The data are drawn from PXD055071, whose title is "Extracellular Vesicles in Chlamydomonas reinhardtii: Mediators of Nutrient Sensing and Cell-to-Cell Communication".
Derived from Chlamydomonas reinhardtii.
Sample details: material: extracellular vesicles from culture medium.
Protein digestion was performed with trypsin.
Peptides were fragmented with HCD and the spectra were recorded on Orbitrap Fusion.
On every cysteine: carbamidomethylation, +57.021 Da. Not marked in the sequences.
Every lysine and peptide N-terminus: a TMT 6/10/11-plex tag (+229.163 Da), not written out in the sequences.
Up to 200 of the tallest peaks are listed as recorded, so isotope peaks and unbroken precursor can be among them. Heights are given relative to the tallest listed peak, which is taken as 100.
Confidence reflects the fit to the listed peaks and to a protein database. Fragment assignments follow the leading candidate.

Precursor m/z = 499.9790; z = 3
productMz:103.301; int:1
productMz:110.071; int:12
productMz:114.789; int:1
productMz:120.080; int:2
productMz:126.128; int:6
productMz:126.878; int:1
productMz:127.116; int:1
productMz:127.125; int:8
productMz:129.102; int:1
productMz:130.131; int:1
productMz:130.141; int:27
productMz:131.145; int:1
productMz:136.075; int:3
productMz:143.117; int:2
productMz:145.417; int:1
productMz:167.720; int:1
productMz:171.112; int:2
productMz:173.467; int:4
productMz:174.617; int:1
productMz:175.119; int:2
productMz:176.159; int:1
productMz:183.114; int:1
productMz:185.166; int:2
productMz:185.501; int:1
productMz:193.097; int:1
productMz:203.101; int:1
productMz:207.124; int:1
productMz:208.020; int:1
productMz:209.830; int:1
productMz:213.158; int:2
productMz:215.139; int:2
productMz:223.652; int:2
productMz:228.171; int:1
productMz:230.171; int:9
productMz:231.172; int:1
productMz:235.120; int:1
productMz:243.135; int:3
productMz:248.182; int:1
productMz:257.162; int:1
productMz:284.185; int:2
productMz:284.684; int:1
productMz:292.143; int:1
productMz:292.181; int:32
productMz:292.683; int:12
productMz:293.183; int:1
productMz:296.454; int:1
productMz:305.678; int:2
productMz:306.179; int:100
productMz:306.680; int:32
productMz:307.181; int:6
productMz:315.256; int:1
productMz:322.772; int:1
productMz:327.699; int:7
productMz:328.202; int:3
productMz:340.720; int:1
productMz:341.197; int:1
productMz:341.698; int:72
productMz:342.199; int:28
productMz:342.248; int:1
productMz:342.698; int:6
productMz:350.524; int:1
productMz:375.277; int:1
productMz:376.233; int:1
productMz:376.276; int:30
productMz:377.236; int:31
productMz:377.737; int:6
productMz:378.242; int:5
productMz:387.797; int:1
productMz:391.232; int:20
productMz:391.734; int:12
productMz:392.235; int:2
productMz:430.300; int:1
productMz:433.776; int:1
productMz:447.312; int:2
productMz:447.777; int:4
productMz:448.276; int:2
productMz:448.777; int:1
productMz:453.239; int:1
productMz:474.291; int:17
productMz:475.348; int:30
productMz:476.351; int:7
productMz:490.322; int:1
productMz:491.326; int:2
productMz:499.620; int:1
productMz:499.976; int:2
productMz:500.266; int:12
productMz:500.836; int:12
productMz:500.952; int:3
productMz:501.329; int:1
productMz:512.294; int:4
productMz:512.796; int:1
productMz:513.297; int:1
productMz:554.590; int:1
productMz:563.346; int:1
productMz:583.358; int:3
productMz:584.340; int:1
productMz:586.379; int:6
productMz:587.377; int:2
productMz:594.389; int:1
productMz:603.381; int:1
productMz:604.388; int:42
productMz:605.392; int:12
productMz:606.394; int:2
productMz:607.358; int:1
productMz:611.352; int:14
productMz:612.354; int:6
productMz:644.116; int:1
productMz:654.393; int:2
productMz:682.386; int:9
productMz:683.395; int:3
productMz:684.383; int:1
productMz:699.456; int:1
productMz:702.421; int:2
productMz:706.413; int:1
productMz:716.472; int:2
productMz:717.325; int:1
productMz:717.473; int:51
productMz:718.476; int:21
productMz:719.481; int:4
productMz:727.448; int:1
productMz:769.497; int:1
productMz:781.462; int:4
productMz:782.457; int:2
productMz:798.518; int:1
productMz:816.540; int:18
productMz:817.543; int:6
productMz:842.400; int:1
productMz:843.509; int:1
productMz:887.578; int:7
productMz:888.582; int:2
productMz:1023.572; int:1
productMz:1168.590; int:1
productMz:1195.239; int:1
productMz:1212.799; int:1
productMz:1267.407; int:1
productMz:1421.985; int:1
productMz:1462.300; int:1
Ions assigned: y1 (376.276), y2 (475.348), y3 (604.388), y4 (717.473), y5 (816.540), y6 (887.578), b1 (377.236), b2 (474.291), b3 (611.352), b3++ (306.179), b4 (682.386), b4++ (341.698), b5 (781.462), b5++ (391.232), b6++ (447.777), b7++ (512.294), y3-H2O (586.379), y4-H2O (699.456), a3 (583.358), a4 (654.393), precursor+++ (499.976), internal AV-CO (143.117), internal AV (171.112), internal VL-CO (185.166), internal PH-CO (207.124), internal VL (213.158), internal LE-CO (215.139), internal PH (235.120), internal LE (243.135), Imm-H (110.071), Imm-F (120.080), tag ion (230.171), reporter ion (126.128), reporter ion (127.125), reporter ion (130.131), reporter ion (130.141), reporter ion (131.145), tag ion 13C (231.172), b3++ 13C (306.680), b3++ 13C2 (307.181), b4++ 13C (342.199), b4++ 13C2 (342.698), b1 13C (378.242), b5++ 13C (391.734), b5++ 13C2 (392.235), b6++ 13C (448.276), b6++ 13C2 (448.777), y2 13C (476.351), b7++ 13C (512.796), b7++ 13C2 (513.297), y3-H2O 13C (587.377), y3 13C (605.392), y3 13C2 (606.394), b3 13C (612.354), b4 13C (683.395), y4 13C (718.476), y4 13C2 (719.481), y5 13C (817.543), y6 13C (888.582)
Candidate: FPHAVLEVK (0.99)
Molecular formula: C66[13C]8H118N14[15N]2O16
Matched intensity: 81%
Bonds covered: 8 of 8
From protein: SPX domain-containing protein (CHLRE_09g402775v5, A0A2K3DF66)
Residues: 425-433
Precursor neutral mass: 1496.915 Da